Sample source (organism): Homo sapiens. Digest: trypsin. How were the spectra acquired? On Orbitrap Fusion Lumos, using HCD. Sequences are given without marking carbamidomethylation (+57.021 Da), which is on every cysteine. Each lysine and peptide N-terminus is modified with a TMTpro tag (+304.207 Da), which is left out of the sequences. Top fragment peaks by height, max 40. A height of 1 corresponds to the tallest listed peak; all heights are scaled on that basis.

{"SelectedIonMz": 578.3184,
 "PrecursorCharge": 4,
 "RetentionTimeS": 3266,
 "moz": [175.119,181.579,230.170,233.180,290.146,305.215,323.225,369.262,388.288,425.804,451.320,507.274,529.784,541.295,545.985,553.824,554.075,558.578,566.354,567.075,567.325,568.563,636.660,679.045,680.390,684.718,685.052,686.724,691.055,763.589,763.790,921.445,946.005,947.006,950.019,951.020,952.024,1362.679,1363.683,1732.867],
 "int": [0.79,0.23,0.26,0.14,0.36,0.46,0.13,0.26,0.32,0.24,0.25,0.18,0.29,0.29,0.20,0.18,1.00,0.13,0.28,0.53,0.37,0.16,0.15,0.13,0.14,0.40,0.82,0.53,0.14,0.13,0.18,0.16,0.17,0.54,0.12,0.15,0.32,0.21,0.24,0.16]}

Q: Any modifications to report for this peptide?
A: Yes, this peptide carries phosphorylation on S4.

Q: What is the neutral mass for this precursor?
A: Neutral mass: 2309.244 Da; formula: (m/z − 1.00728) × 4.

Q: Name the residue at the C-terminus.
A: Arginine [R].

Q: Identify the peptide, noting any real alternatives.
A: KLPS(ph)DTEKEDR
Estimated confidence: 0.98

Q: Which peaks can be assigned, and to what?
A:
  175.119 y1
  305.215 whole tag
  290.146 y2
  541.295 y6²⁺
  566.354 b5-H3PO4²⁺
  369.262 b1²⁺
  425.804 b2²⁺
  1363.683 y9-H3PO4 13C
  1362.679 y9-H3PO4
  553.824 prec-H3PO4⁴⁺

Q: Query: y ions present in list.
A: y1, y2 and y6.

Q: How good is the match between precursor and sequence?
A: The theoretical value, m/z 578.3185, yields a relative error of -0.2 ppm.

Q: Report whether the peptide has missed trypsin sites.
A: The peptide has 2, after K1 and K8.

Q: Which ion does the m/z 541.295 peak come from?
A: The peak at m/z 541.295 belongs to y6²⁺, i.e. the last 6 residues (TEKEDR), charge 2+.